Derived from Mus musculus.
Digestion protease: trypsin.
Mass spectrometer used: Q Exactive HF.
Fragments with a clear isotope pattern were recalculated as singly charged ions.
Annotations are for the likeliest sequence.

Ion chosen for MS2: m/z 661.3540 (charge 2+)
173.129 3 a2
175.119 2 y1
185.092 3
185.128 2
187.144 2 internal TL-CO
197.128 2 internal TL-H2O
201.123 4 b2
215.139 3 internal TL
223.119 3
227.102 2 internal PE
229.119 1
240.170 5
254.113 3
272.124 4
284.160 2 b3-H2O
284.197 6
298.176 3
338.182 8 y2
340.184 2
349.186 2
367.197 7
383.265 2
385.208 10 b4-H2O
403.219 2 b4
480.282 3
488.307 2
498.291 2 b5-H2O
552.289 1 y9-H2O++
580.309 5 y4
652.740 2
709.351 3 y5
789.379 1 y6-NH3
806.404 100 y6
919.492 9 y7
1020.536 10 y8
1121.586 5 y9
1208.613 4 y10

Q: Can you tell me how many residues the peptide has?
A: The peptide has 11 residues.

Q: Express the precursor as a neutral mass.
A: By the relation M = (m/z − 1.00728) × 2, M is 1320.693 Da.

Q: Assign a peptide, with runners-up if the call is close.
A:
- LSTTLPEIEYR | 99%

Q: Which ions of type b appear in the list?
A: b2 and b4.

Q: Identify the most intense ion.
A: m/z: 806.404 | Ion: y6 | Description: the last 6 residues (PEIEYR), charge 1+